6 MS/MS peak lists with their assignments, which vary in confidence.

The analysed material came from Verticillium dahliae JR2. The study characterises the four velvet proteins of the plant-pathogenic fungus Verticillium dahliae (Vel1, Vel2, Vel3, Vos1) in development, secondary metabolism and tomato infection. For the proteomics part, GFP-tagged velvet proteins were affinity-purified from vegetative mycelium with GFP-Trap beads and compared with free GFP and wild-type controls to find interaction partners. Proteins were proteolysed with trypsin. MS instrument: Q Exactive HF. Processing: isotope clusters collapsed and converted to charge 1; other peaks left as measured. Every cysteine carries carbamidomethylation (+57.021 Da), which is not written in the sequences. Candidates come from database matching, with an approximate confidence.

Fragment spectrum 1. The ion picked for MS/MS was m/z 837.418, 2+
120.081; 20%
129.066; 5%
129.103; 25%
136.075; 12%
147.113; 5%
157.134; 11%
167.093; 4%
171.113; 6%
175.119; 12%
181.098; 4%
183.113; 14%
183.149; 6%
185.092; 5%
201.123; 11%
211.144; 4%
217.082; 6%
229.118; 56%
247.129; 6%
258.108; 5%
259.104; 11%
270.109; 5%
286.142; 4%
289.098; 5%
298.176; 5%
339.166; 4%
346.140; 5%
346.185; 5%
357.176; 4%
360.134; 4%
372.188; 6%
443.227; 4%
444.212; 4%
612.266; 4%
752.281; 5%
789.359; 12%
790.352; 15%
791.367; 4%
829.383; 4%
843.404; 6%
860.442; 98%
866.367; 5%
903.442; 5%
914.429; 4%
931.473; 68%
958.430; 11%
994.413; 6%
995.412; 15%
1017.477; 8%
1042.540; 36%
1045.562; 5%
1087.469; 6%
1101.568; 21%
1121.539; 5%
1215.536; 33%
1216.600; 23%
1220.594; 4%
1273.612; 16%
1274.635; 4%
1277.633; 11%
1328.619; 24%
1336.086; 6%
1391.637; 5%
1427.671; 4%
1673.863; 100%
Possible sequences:
#1 IASEGDGIAPGNVFGNR - fairly high, 85%
#2 something else - very low, 15%
Bonds covered: 7 of 16
Peak assignments: 120.081 imm. F, 157.134 a2, 175.119 y1, 346.185 y3, 357.176 internal DGIA, 612.266 b7-H2O, 843.404 y8-NH3, 860.442 y8, 931.473 y9, 1101.568 y11, 1216.600 y12, 1273.612 y13

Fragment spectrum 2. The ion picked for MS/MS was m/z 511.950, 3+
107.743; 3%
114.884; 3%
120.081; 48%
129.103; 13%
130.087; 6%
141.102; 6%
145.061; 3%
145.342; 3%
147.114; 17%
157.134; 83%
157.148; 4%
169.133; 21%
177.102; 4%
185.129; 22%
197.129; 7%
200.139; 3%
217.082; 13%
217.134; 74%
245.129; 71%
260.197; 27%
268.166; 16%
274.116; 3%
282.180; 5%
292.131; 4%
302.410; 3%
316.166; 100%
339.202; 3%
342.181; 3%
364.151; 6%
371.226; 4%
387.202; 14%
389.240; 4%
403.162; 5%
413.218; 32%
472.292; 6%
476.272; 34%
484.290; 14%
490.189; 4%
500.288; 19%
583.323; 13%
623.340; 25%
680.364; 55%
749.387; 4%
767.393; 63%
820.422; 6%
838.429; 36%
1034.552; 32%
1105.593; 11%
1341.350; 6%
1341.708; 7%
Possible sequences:
#1 ALPFAPVASGFSEIK - high, 99%
Bonds covered: 12 of 14
Peak assignments: 120.081 imm. F, 129.103 y1-H2O, 130.087 y1-NH3, 145.061 internal SG, 147.114 y1, 157.134 a2, 169.133 internal PV-CO, 185.129 b2, 197.129 internal PV, 217.082 internal SE, 217.134 internal PF-CO, 245.129 internal PF, 260.197 y2, 268.166 internal APV, 282.180 b3, 292.131 internal SGF, 316.166 internal PFA, 339.202 internal APVA, 364.151 internal FSE, 371.226 y3-H2O, 389.240 y3, 413.218 internal PFAP, 472.292 a5, 476.272 y4, 500.288 b5, 583.323 internal PFAPVA, 623.340 y5, 680.364 y6, 749.387 y7-H2O, 767.393 y7, 820.422 y8-H2O, 838.429 y8, 1034.552 y10, 1105.593 y11

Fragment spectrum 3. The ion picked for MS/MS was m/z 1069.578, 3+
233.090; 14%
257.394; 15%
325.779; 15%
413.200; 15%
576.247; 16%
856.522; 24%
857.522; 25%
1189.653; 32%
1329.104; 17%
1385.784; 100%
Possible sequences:
#1 NVGTPAGNLVTASPISDLNPVFWAANAVLVAK - low, 60%
#2 something else - low, 40%
Peak assignments: 413.200 internal PISD, 856.522 y9, 857.522 y9 M+1, 1189.653 y11, 1385.784 y13

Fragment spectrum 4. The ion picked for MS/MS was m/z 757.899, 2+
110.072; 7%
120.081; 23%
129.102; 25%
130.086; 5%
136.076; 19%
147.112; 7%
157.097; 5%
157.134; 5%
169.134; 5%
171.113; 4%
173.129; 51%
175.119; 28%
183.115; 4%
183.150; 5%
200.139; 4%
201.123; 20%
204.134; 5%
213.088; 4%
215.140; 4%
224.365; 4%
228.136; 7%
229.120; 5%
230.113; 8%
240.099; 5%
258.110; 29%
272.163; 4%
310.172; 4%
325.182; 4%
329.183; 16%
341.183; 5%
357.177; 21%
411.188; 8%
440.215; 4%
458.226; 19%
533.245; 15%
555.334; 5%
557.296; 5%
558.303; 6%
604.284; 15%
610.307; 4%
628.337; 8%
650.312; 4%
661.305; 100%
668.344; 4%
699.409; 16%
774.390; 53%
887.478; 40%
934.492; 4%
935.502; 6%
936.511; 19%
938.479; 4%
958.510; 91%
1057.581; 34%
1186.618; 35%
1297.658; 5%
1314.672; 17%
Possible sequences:
#1 TVQEVALLGAGWDR - high, 99%
Bonds covered: 10 of 13
Peak assignments: 171.113 internal VA, 173.129 a2, 175.119 y1, 183.115 b2-H2O, 200.139 internal VQ-CO, 201.123 b2, 228.136 internal VQ, 229.120 internal EV, 230.113 internal QE-CO, 240.099 internal QE-H2O, 258.110 internal QE, 329.183 b3, 357.177 internal VQE, 440.215 b4-H2O, 458.226 b4, 533.245 y4, 557.296 b5, 604.284 y5, 628.337 b6, 661.305 y6, 774.390 y7, 887.478 y8, 958.510 y9, 1057.581 y10, 1186.618 y11, 1297.658 y12-NH3, 1314.672 y12

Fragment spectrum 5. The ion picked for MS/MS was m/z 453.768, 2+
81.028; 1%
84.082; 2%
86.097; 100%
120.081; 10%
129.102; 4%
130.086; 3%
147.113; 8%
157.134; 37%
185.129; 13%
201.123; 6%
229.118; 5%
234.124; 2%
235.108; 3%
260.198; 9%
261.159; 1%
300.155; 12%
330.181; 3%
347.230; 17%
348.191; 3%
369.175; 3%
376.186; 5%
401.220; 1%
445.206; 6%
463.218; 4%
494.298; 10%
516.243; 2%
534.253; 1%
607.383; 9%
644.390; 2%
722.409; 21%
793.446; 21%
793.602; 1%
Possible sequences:
#1 LADLFSLK - high, 99%
Bonds covered: 7 of 7
Peak assignments: 84.082 imm. K-NH3, 86.097 imm. L/I, 120.081 imm. F, 129.102 y1-H2O, 130.086 y1-NH3, 147.113 y1, 157.134 a2, 185.129 b2, 201.123 internal SL, 229.118 internal DL, 235.108 internal FS, 260.198 y2, 261.159 internal LF, 300.155 b3, 330.181 internal LFS-H2O, 347.230 y3, 348.191 internal LFS, 376.186 internal DLF, 463.218 internal DLFS, 494.298 y4, 607.383 y5, 722.409 y6, 793.446 y7

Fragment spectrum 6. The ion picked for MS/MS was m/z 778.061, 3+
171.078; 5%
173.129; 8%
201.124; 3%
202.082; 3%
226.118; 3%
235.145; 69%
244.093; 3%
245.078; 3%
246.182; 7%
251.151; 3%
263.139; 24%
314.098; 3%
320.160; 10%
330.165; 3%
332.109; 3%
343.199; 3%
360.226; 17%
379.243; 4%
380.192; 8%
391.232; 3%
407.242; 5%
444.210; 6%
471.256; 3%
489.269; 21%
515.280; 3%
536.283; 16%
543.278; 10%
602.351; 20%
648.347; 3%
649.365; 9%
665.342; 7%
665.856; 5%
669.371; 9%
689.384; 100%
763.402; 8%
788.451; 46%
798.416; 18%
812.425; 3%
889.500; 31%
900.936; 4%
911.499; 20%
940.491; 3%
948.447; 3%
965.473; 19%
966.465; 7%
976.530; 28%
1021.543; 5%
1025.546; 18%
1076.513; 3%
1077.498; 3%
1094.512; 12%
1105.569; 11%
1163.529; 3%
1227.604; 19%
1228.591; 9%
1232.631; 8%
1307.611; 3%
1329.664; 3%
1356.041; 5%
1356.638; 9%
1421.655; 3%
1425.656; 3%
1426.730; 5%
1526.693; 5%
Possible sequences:
#1 YVGVLHEINSDESTVSLENVK - high, 99%
Bonds covered: 16 of 20
Peak assignments: 173.129 internal TV-CO, 201.124 internal TV, 202.082 internal NS, 235.145 a2, 244.093 internal EN, 245.078 internal DE, 246.182 y2, 251.151 internal LH, 263.139 b2, 314.098 internal SDE-H2O, 320.160 b3, 330.165 internal SLE, 332.109 internal SDE, 343.199 y3-NH3, 360.226 y3, 380.192 internal LHE, 407.242 internal GVLH, 444.210 internal EINS, 471.256 y4-H2O, 489.269 y4, 602.351 y5, 669.371 b6, 689.384 y6, 788.451 y7, 798.416 b7, 889.500 y8, 900.936 y16^2, 911.499 b8, 976.530 y9, 1025.546 b9, 1105.569 y10, 1227.604 b11, 1356.638 b12, 1425.656 b13-H2O